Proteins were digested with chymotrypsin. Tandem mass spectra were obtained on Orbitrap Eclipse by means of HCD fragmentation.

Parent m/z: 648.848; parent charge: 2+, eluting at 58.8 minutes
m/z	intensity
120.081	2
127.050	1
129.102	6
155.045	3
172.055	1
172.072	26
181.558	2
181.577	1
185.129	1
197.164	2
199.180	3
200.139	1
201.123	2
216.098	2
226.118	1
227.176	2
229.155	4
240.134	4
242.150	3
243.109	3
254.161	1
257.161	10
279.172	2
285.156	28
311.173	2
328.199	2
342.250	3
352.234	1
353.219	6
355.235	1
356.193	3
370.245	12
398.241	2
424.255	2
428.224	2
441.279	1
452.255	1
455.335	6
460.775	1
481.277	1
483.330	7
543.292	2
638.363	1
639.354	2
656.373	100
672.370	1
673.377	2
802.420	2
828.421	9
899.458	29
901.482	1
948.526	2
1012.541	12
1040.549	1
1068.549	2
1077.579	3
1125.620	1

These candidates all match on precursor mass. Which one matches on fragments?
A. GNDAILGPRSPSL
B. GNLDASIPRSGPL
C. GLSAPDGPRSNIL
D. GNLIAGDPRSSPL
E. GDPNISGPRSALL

Final answer: D, GNLIAGDPRSSPL.

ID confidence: 99%
Interpreted peaks: 155.05 is b2-NH3 | 172.07 is b2 | 185.13 is int IA | 199.18 is int LI-CO | 227.18 is int LI | 229.16 is y2 | 242.15 is int IAG | 254.16 is int PR | 257.16 is a3 | 285.16 is b3 | 355.24 is int LIAG | 370.25 is a4 | 398.24 is b4 | 428.22 is int PRSS | 452.26 is b5-NH3 | 638.36 is y6-H2O | 656.37 is y6 | 828.42 is y8 | 899.46 is y9 | 1012.54 is y10 | 1040.55 is a11 | 1068.55 is b11 | 1125.62 is y11